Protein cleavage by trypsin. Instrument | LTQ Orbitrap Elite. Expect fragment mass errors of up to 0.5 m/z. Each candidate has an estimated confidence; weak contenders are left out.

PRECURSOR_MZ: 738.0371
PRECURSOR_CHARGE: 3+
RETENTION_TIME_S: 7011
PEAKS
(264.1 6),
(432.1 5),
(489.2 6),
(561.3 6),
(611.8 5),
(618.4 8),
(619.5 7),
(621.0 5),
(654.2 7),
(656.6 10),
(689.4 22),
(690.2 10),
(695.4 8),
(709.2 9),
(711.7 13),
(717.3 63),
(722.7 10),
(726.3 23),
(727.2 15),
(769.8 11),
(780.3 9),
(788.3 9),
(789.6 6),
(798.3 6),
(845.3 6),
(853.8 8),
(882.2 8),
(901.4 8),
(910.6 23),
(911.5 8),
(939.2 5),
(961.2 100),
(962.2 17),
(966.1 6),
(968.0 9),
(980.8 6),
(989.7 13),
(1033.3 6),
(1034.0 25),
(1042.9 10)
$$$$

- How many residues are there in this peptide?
  Number of residues: 19.

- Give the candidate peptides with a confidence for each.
  (cam)-AYTNFDAERDALNIETAIK - high

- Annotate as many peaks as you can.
  264.1 is a2, 432.1 is y4, 489.2 is b4-H2O, 561.3 is y5, 611.8 is b10-H2O++, 621.0 is b10++, 654.2 is b5, 656.6 is b11++, 695.4 is y18+++, 722.7 is y13++, 769.8 is b13++, 780.3 is y14++, 788.3 is y7, 882.2 is b15-H2O++ or b15-NH3++, 901.4 is y8, 910.6 is y16++, 961.2 is y17++, 968.0 is b17-H2O++, 1042.9 is y18++

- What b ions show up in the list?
  b5, b10, b11 and b13.

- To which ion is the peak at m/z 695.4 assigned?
  m/z 695.4 is assigned as y18+++, that is, the last 18 residues (YTNFDAERDALNIETAIK), charge 3+.